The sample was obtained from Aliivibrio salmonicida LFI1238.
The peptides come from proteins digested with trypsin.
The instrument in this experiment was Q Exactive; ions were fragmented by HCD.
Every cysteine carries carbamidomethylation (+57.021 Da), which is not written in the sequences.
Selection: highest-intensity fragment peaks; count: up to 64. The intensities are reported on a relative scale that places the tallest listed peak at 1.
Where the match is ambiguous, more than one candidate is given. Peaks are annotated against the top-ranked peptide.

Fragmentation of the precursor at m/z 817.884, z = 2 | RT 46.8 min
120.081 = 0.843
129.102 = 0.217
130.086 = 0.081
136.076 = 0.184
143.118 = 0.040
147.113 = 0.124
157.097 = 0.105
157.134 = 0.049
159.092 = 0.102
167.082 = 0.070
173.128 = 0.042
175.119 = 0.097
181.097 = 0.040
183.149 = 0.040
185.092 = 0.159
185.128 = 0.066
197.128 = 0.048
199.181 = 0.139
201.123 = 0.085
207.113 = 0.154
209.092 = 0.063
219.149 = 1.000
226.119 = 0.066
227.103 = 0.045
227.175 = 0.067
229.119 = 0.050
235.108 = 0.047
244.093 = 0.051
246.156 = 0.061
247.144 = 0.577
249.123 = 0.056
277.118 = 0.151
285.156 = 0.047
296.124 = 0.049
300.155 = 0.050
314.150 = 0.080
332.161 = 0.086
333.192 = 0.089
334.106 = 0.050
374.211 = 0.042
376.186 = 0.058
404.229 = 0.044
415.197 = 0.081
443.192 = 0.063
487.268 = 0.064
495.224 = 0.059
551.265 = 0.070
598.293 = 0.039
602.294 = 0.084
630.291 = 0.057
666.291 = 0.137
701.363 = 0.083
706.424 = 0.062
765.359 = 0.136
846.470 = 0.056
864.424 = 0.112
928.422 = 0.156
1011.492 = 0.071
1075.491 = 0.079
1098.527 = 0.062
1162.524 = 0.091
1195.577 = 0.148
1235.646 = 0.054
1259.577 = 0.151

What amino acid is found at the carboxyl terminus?
Lysine, symbol K.

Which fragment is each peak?
120.081 → immonium F
129.102 → y1-H2O
130.086 → y1-NH3
136.076 → immonium Y
147.113 → y1
157.097 → internal PS-CO
159.092 → immonium W
167.082 → internal PS-H2O
185.092 → internal PS
207.113 → internal SF-CO
209.092 → internal EP-H2O
219.149 → a2
227.103 → internal EP
235.108 → internal SF
247.144 → b2
249.123 → internal FE-CO
277.118 → internal FE
314.150 → internal PSF-H2O
332.161 → internal PSF
333.192 → y2
334.106 → internal DM[Oxidation]A
376.186 → b3
404.229 → y3
487.268 → y4-CH4SO
495.224 → internal PSFY
551.265 → y4
598.293 → y10-CH4SO++
602.294 → y5-CH4SO
630.291 → y10++
666.291 → y5
701.363 → y6-CH4SO
765.359 → y6
864.424 → y7-CH4SO
928.422 → y7
1011.492 → y8-CH4SO
1075.491 → y8
1098.527 → y9-CH4SO
1162.524 → y9
1195.577 → y10-CH4SO
1259.577 → y10

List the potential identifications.
VFEPSFYVDM[Oxidation]AWK 99%

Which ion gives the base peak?
m/z 219.149 is identified as a2, representing the first 2 residues (VF), charge 1+, minus CO.

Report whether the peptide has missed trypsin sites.
Zero missed sites.